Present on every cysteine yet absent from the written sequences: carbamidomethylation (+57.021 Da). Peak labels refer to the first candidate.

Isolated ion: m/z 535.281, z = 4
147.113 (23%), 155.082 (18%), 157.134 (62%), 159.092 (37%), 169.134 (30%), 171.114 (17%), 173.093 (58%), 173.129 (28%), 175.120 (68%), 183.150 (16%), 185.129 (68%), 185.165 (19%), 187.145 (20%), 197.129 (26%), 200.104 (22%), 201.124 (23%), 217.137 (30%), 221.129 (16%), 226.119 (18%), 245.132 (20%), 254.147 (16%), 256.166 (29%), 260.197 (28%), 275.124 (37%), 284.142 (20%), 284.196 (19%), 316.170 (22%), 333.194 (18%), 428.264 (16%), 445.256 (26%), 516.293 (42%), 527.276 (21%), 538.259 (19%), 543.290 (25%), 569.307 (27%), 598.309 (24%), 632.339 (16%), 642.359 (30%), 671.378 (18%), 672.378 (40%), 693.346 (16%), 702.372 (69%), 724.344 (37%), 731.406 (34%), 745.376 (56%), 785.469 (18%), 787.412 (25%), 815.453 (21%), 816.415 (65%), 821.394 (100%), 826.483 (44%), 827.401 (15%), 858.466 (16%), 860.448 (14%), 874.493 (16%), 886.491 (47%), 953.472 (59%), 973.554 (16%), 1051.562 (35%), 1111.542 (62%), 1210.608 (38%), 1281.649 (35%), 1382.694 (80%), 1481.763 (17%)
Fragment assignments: 175.120 (y1 +R), 527.276 (y5), 598.309 (y6 +A), 745.376 (y7 +F), 816.415 (y8 +A), 953.472 (y9 +H), 1111.542 (y11 +GT), 1210.608 (y12 +V), 1281.649 (y13 +A), 1382.694 (y14 +T), 1481.763 (y15 +V), 632.339 (y20^3+), 173.093 (b2 +TA), 155.082 (b2-H2O), 226.119 (b3-H2O), 200.104 (AAG internal), 256.166 (ALA internal)
Suggested sequence: TAAGALATVTAVGTHAFASGHAR - 99%
Formula: C92H148N30O29
Matched intensity: 33%
Bonds covered: 13 of 22
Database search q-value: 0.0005
Neutral mass: 2137.095 Da
Specificity: one end was not made by the enzyme

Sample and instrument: The specimen is from Streptomyces rimosus subsp. rimosus. Digestion was done with trypsin. Acquired on Q Exactive HF. Peaks come from MaxQuant's processed lists, in which most multiply charged fragments are given as 1+.